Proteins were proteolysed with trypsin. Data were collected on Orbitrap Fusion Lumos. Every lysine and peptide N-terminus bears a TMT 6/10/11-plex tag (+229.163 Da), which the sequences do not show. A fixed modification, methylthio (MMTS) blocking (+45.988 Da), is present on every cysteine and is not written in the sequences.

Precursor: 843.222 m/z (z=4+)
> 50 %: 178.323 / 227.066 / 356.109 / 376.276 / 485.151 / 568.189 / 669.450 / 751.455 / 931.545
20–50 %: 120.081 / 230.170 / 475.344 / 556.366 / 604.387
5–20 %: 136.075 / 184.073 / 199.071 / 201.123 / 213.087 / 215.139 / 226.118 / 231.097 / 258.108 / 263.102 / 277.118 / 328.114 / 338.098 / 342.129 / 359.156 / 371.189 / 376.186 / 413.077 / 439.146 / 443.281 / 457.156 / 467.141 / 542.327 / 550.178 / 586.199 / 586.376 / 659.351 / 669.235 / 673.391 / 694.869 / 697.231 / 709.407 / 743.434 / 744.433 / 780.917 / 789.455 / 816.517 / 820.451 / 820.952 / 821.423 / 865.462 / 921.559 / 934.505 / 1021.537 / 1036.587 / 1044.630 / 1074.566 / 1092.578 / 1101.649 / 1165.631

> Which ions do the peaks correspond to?
b6 931.545, y1 376.276, y4 751.455, b4 669.450, y2 475.344, F immonium 120.081, b3 556.366, whole tag 230.170, y3 604.387, y8 1165.631, b2 443.281, b7 1044.630, b5 816.517, y6 921.559, y7 1036.587, b8 1101.649, int(IFD) 376.186, y3-H2O 586.376

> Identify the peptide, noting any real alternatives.
NVLIFDLGGGTFDVSILTIEDGIFEVK, 99%

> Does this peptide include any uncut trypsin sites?
There are none.

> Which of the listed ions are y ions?
y1, y2, y3, y4, y6, y7 and y8.

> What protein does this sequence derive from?
Heat shock cognate 71 kDa protein (Hspa8, P63017), residues 194 to 220 (shared; other genes: 2).